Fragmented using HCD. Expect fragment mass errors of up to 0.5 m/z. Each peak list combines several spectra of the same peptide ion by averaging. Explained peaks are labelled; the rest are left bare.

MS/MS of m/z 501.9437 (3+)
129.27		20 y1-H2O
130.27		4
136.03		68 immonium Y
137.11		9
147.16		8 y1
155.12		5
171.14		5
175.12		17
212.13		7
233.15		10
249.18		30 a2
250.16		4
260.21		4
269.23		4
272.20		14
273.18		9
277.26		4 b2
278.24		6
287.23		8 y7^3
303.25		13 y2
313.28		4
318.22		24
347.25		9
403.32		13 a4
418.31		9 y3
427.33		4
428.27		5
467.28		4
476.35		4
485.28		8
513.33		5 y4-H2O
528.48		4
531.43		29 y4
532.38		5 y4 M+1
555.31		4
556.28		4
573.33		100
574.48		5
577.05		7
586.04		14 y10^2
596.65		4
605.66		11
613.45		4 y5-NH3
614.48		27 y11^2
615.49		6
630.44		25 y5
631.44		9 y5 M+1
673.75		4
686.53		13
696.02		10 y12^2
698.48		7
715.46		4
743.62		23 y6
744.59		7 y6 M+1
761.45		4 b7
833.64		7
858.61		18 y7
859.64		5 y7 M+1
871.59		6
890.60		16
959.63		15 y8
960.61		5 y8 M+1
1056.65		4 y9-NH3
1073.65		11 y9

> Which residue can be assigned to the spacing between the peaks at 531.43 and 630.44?
They sit 99.01 apart, and that matches valine (V) (residue mass 99.07).

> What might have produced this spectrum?
LYGPNTDLVIDRK (confident, 99%)